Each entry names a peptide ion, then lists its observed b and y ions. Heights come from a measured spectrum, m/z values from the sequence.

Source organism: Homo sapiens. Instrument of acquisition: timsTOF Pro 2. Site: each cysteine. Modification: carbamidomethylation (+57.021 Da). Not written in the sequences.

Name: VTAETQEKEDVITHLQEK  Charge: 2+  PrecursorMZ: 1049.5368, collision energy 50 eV
404.214: 704 <y3>
502.251: 714 <b5>
755.405: 999 <y6>
1131.516: 856 <b10>
1211.627: 989 <y10>
1230.585: 561 <b11>

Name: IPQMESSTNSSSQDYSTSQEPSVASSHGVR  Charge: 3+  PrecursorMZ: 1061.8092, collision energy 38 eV
339.203: 490 <b3>
498.765: 979 <y10++>
599.286: 417 <b5>
642.332: 66 <y6>
686.318: 410 <b6>
764.871: 867 <y15++>
812.437: 615 <y8>
899.469: 357 <y9>
988.440: 999 <b9>
996.522: 734 <y10>
1098.494: 701 <y21++>
1162.505: 225 <b11>
1357.592: 397 <y26++>

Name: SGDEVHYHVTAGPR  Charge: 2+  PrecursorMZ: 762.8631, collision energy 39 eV
389.130: 565 <b4>
488.199: 968 <b5>
501.278: 472 <y5>
600.346: 658 <y6>
625.258: 440 <b6>
737.405: 856 <y7>
788.321: 341 <b7>
900.469: 999 <y8>
925.380: 596 <b8>
1037.528: 267 <y9>

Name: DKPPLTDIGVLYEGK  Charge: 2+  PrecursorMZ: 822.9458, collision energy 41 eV
333.177: 659 <y3>
341.182: 244 <b3>
438.235: 851 <b4>
496.240: 925 <y4>
551.319: 451 <b5>
609.324: 940 <y5>
652.366: 459 <b6>
708.393: 592 <y6>
765.414: 451 <y7>
767.393: 355 <b7>
878.498: 999 <y8>
880.477: 651 <b8>
937.499: 555 <b9>
993.525: 459 <y9>
1149.651: 407 <b11>
1207.657: 488 <y11>
1304.710: 451 <y12>
1312.715: 81 <b12>
1401.762: 429 <y13>
1441.757: 644 <b13>

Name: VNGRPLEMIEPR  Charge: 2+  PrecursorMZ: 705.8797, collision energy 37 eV
272.172: 774 <y2>
427.241: 939 <b4>
645.339: 376 <y5>
766.421: 729 <b7>
774.381: 473 <y6>
897.461: 751 <b8>
984.518: 413 <y8>
1139.588: 774 <b10>
1140.619: 999 <y9>

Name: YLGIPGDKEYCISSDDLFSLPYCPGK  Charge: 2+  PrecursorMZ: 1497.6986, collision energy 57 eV
301.187: 236 <y3>
334.176: 648 <b3>
447.260: 763 <b4>
461.218: 756 <y4>
716.361: 479 <b7>
721.334: 695 <y6>
834.418: 479 <y7>
921.450: 169 <y8>
1496.709: 999 <b13>
1498.688: 810 <y13>

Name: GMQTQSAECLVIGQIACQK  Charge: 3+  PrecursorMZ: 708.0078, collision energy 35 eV
275.171: 538 <y2>
418.175: 415 <b4>
435.202: 538 <y3>
459.247: 446 <y8++>
506.239: 435 <y4>
619.323: 999 <y5>
633.266: 686 <b6>
745.379: 364 <y13++>
747.382: 369 <y6>
788.895: 604 <y14++>
804.403: 917 <y7>
833.346: 415 <b8>
917.487: 758 <y8>
1016.556: 302 <y9>
1106.460: 476 <b10>
1205.529: 492 <b11>

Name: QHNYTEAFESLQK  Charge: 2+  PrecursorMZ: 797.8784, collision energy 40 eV
266.125: 999 <b2>
475.287: 226 <y4>
604.330: 764 <y5>
822.436: 773 <y7>
951.478: 417 <y8>
1052.526: 756 <y9>
1120.469: 652 <b9>
1215.589: 469 <y10>
1329.632: 374 <y11>